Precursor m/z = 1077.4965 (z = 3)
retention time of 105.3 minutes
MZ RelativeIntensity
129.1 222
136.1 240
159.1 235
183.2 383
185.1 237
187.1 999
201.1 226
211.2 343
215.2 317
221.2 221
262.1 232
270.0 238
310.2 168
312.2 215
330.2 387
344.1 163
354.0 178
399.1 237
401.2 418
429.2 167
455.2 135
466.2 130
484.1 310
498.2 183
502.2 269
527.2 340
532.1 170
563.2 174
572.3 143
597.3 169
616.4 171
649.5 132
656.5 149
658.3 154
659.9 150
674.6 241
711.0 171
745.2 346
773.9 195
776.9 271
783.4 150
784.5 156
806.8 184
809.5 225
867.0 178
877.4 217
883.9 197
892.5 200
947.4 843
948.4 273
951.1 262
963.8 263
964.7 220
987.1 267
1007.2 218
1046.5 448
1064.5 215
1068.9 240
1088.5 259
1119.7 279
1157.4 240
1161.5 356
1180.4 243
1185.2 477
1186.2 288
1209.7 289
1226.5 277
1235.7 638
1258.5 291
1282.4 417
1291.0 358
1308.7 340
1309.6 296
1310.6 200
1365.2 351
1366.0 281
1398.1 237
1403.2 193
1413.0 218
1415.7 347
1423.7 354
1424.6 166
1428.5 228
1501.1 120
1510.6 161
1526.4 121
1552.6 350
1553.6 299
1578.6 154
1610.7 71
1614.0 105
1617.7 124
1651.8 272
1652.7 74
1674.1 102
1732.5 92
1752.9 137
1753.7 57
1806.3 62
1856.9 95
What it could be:
1) TLDATMQTLQDM(+15.99)LTVEDFDVSDAFQHSR - very high
Modifications: oxidation on M12
Calculated monoisotopic mass: 3229.4544 Da
Matched intensity: 47%
Source protein: SLIT-ROBO Rho GTPase-activating protein 3 (Srgap3, Q812A2)
Location: 379-406
Protein's organism: Mus musculus
Precursor neutral mass: 3229.468 Da
Order not fixed by the main ion series: T1-L2, L9-Q10, M12-L13, S21-D22, A23-F24, S27-R28
Peak identities: a2 at 187.1, y8 at 947.4, y21++ at 1235.7, y20++ at 1185.2, y9 at 1046.5, b4 at 401.2, b3 at 330.2, y10 at 1161.5, y12 at 1423.7, y23++ at 1365.2, y13 at 1552.6, y24++ at 1415.7, y6 at 745.2, y11 at 1308.7, y4 at 527.2, b2 at 215.2, b5-H2O at 484.1, y13 iso1 at 1553.6, y11 iso1 at 1309.6, y21-H2O++ at 1226.5, y8 iso1 at 948.4, y14 at 1651.8, y13++ at 776.9, b5 at 502.2, y3 at 399.1, y2 at 262.1, y17++ at 1007.2, y15++ at 877.4, y18++ at 1064.5, b3-H2O at 312.2, y22+++ at 867.0, y12 iso1 at 1424.6, y15 at 1752.9, y14 iso1 at 1652.7

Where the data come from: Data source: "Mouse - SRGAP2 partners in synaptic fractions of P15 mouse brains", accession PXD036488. Sample from Mus musculus. Sample details: strain: Swiss; material: brain synaptic membrane fraction; time: postnatal day 15; extract: co-immunoprecipitation, on-bead tryptic digest. The protease here was trypsin. Setup: Orbitrap Fusion, HCD. Fragments were measured at unit resolution, so match them within 0.5 m/z.